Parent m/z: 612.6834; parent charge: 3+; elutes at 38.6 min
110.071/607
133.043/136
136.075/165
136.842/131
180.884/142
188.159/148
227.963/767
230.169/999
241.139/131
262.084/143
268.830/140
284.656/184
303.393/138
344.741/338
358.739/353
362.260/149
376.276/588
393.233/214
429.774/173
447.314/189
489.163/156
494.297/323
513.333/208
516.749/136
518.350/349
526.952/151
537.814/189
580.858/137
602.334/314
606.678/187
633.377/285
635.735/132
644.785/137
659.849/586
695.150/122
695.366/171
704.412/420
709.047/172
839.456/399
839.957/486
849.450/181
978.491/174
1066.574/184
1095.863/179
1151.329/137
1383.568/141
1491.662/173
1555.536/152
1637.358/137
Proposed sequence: (tmt)-K(tmt)EAAESEDAAK(tmt)
Confidence: confident, 99%
Monoisotopic mass: 1835.0245 Da
Error: +2.1 ppm
Matched intensity: 41%
Bonds covered: 8 of 10
Cleavage: one end was not made by the enzyme
Stretches of unproven order: K1-E2
Fragment ions:
  230.169 whole tag
  358.739 b2++
  376.276 y1+
  429.774 b4++
  447.314 y2+
  494.297 b5++
  518.350 y3+
  537.814 b6++
  602.334 b7++
  606.678 p-H2O+++
  633.377 y4+
  659.849 b8++
  695.366 b9++
  849.450 y6+
  978.491 y7+

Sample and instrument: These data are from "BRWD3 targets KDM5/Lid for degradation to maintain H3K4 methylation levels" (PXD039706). Sample organism: Drosophila melanogaster. Recorded for this sample: material: embryos; time: 18-24 h after egg laying; extract: anti-HA immunoprecipitation; mixed conditions: BRWD3-HA IP and Oregon-R control IP, 3 replicates each. The peptides come from proteins digested with trypsin. For these measurements the instrument was Orbitrap Fusion and fragmentation was done by HCD.